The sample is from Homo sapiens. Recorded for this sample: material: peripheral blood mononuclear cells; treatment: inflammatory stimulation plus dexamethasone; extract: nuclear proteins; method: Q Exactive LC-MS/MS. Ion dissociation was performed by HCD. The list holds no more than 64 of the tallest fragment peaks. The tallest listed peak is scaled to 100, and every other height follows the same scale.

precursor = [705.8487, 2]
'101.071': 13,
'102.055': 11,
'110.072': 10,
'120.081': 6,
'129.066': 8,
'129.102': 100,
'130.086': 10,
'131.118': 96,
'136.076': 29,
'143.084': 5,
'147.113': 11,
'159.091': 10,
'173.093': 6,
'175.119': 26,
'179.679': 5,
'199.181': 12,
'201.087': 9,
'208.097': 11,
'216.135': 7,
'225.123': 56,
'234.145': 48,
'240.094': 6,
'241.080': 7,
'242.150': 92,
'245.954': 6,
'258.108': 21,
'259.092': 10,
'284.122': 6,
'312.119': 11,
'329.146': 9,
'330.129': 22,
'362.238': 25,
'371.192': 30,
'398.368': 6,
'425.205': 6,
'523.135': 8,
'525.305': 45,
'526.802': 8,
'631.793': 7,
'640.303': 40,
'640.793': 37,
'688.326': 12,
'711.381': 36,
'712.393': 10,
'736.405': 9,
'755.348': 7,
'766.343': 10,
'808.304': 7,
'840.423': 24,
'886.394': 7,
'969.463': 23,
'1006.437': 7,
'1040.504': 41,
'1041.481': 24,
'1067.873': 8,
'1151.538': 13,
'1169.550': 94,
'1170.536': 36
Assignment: LQEAEEWYKSK
Posterior probability: 0.99
Modified residues: none; Elemental formula: C64H95N15O21; Error: +0.1 ppm; Explained intensity: 72%; Residues the ladder does not order: L1-Q2
Fragment assignments:
101.071 → imm. Q
102.055 → imm. E
129.102 → y1-H2O
130.086 → y1-NH3
136.076 → imm. Y
147.113 → y1
159.091 → imm. W
173.093 → int EA-CO
201.087 → int EA
216.135 → y2-H2O
225.123 → b2-NH3
234.145 → y2
241.080 → int EE-H2O
242.150 → b2
258.108 → int QE
259.092 → int EE
312.119 → int EAE-H2O
329.146 → int QEA
330.129 → int EAE
362.238 → y3
371.192 → b3
425.205 → b4-NH3
525.305 → y4
640.303 → y10-H2O^2
640.793 → y10-NH3^2
711.381 → y5
840.423 → y6
886.394 → b7
969.463 → y7
1040.504 → y8
1151.538 → y9-H2O
1169.550 → y9